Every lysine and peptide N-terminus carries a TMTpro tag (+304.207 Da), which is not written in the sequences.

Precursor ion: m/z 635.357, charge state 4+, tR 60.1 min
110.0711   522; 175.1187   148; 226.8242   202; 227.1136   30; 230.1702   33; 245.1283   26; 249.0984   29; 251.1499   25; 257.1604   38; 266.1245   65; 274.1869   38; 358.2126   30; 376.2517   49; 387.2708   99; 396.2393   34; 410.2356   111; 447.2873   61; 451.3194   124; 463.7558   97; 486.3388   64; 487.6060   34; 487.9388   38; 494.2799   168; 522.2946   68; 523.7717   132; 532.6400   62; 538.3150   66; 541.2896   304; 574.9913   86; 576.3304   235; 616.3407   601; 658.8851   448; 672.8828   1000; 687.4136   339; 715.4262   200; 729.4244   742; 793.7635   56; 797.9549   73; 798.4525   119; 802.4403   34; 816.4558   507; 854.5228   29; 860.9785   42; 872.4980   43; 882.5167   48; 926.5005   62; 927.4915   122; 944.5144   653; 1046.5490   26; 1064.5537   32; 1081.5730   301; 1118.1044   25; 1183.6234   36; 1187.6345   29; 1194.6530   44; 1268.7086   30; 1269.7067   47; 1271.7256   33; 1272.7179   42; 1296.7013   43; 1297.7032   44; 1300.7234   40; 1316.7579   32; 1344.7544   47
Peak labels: 175.1187: y_1, 274.1869: y_2, 387.2708: y_3, 486.3388: y_4, 687.4136: y_6, 816.4558: y_7, 944.5144: y_8, 1081.5730: y_9, 541.2896: y_9²⁺, 1194.6530: y_10, 376.2517: b_1, 447.2873: b_2, 576.3304: b_3, 410.2356: b_5²⁺, 494.2799: b_7²⁺, 616.3407: b_9²⁺, 1344.7544: b_10, 672.8828: b_10²⁺, 729.4244: b_11²⁺, 797.9549: b_12²⁺, 574.9913: b_13³⁺, 926.5005: b_14²⁺, 257.1604: y_2-NH3, 798.4525: y_7-H2O, 927.4915: y_8-NH3, 463.7558: y_8-H2O²⁺, 1064.5537: y_9-NH3, 802.4403: b_5-NH3, 1316.7579: a_10, 1269.7067: prec²⁺, 245.1283: int. PF, 251.1499: int. IH, 266.1245: int. HQ, 358.2126: int. PFL, 110.0711: imm. H
Interpretation: AAESRPAPFLIHQESNVIVR
Probability: 0.99
PTMs: only the fixed ones
Chemical formula: C107[13C]7H185N31[15N]2O32
Monoisotopic mass: 2537.4039 Da
Explained intensity: 77%
Bonds covered: 15 of 19

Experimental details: Peptides were generated by digestion with trypsin. MS used: Orbitrap Fusion Lumos.